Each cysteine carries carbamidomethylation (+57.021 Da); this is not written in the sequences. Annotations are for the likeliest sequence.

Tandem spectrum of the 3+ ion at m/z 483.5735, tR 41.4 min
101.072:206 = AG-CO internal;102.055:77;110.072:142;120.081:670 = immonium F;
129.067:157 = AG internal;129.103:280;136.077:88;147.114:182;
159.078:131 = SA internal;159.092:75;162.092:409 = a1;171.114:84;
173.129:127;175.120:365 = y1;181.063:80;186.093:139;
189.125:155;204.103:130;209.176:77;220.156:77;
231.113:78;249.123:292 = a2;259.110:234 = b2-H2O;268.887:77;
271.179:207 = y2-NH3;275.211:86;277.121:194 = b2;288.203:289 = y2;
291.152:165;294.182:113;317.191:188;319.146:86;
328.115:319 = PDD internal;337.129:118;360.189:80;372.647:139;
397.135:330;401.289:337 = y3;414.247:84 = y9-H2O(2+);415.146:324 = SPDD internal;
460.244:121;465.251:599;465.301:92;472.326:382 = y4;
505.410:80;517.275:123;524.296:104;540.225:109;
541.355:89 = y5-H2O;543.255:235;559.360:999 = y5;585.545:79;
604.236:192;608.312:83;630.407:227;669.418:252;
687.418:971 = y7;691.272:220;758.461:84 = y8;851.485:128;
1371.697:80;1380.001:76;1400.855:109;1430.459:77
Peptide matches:
* [Acetyl]-FSPDDSAGASALLR 0.99
PTMs: acetylation on the N-terminus; Formula: C62H97N17O23; Calculated mass: 1447.6943 Da; Cleavages seen: 8 of 13; Species: Homo sapiens; Measured neutral mass: 1447.699 Da

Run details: The material is from Homo sapiens. Enzymatic digestion was performed using trypsin. Fragmentation by HCD.